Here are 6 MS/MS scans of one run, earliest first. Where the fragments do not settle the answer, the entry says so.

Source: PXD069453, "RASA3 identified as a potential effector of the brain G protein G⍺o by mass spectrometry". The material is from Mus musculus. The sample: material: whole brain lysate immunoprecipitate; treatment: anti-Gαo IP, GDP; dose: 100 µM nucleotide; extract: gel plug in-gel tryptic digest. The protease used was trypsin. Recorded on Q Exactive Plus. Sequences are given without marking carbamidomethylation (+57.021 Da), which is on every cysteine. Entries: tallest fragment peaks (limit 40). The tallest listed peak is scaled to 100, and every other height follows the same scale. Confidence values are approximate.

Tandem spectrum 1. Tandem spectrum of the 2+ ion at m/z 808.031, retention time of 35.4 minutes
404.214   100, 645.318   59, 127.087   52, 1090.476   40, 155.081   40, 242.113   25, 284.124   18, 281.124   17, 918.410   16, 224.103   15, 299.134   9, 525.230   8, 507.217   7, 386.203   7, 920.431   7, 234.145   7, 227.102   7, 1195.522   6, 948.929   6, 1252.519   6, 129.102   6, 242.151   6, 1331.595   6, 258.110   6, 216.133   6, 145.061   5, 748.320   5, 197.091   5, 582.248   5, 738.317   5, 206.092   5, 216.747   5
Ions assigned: none made
Rank 1: not identified
Precursor neutral mass: 1614.047 Da

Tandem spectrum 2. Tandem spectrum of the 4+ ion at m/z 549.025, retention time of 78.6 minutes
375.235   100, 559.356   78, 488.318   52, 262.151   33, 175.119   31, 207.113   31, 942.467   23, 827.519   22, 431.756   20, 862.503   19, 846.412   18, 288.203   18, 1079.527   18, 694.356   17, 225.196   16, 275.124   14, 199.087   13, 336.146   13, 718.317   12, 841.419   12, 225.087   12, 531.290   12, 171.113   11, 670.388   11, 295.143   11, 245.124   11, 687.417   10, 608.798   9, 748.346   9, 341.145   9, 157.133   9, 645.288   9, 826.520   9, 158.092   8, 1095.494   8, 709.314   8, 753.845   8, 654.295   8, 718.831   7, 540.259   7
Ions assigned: y1 +R = 175.12, y2 +S = 262.15, y3 +I = 375.24, y4 +L = 488.32, y9++ = 531.29, y1-NH3 = 158.09, y2-NH3 = 245.12
Rank 1: QEEFFNLSHCQLATLISR, 85%; or anything else, 15%
Protein: Kelch-like ECH-associated protein 1 (Keap1, Q9Z2X8); Precursor neutral mass: 2192.071 Da

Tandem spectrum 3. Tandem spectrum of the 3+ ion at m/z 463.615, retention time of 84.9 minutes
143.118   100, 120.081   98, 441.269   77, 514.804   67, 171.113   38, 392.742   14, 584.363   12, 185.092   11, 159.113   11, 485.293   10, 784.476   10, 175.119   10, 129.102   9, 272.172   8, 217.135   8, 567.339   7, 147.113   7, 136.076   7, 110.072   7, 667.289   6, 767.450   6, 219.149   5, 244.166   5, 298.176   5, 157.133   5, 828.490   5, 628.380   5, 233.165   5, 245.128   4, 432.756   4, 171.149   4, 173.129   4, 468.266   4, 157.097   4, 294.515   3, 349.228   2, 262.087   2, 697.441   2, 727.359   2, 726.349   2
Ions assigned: none made
Rank 1: no confident match
Precursor neutral mass: 1387.823 Da

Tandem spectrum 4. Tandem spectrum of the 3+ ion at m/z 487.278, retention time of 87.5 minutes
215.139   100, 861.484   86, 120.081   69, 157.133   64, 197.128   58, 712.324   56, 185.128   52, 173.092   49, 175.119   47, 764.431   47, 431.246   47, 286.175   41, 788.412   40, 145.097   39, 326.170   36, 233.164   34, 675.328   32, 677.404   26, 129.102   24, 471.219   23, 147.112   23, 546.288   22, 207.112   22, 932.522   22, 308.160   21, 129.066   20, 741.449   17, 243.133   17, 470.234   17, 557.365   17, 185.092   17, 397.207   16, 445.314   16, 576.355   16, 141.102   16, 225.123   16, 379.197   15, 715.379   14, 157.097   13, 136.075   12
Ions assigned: none made
Rank 1: not identified
Precursor neutral mass: 1458.812 Da

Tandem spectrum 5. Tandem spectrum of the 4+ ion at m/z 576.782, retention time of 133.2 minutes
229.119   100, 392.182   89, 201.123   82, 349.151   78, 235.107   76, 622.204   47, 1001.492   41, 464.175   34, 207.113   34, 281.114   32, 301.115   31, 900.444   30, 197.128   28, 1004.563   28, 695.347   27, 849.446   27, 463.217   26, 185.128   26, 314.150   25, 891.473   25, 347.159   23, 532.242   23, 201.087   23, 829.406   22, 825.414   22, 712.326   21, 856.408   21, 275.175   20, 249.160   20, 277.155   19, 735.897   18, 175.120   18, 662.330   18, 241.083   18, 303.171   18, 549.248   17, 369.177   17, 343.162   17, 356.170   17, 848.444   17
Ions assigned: none made
Rank 1: unassigned
Precursor neutral mass: 2303.099 Da

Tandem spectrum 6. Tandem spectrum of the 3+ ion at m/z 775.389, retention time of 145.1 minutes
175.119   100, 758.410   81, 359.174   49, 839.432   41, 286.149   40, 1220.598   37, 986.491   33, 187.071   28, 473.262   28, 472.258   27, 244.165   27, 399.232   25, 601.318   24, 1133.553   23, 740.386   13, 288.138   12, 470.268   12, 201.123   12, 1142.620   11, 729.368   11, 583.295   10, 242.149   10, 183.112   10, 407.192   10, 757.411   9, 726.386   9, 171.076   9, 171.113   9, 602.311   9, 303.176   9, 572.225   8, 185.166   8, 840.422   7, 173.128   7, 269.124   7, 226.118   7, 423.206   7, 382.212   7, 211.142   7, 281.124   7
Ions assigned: none made
Rank 1: no peptide assigned
Precursor neutral mass: 2323.145 Da